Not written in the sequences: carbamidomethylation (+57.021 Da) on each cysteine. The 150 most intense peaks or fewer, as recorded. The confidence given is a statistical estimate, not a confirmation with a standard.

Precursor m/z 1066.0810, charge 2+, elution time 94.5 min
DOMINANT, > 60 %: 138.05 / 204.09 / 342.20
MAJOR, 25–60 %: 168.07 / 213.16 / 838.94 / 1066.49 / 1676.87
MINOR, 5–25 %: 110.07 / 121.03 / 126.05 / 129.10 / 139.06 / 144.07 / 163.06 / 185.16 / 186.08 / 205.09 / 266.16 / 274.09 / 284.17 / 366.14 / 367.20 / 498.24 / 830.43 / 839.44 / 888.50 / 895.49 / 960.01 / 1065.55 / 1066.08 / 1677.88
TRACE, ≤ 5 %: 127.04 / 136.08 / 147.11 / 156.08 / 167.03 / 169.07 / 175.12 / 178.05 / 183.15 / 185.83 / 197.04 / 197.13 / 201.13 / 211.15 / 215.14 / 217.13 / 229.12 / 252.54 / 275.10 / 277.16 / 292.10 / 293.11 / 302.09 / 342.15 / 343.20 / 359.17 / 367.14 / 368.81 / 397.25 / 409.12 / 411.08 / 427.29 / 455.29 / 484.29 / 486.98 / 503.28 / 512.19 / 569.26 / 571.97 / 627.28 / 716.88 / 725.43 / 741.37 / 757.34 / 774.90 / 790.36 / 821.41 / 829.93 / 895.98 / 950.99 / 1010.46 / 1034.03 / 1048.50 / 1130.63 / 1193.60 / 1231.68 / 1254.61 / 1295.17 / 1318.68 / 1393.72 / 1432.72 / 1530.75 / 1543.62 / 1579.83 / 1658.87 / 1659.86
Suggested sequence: IVEIPFNSTNKYQLSIHK
Conf.: 99%
PTMs: none
Elemental formula: C98H155N25O28
Precursor mass error: +0.1 ppm
Matched intensity: 41%
Backbone bonds with an ion: 13 of 17
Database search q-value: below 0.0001
From protein: Sodium/potassium-transporting ATPase subunit alpha-1 (Atp1a1, Q8VDN2)
Protein positions: 477-494
Neutral mass: 2130.147 Da
Fragment annotation:
110.07  imm(H)
129.10  y1-H2O
136.08  imm(Y)
147.11  y1
185.16  a2
213.16  b2
266.16  y2-H2O
284.17  y2
342.20  b3
343.20  b3 M+1
359.17  int. PFN
397.25  y3
427.29  a4
455.29  b4
484.29  y4
716.88  y12 2+
725.43  y6
830.43  y14-NH3 2+
838.94  y14 2+
839.44  y14 2+ M+1
888.50  y7
895.49  y15 2+
895.98  y15 2+ M+1
960.01  y16 2+
1066.08  parent 2+
1130.63  y9
1231.68  y10
1579.83  y13
1658.87  y14-H2O
1659.86  y14-H2O M+1
1676.87  y14
1677.88  y14 M+1

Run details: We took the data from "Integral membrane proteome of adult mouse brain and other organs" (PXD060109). In terms of species, the sample is from Mus musculus. Experimental condition: genotype: wild type; material: forebrain; extract: integral membrane fraction (carbonate-extracted); time: adult. The sample was digested using trypsin.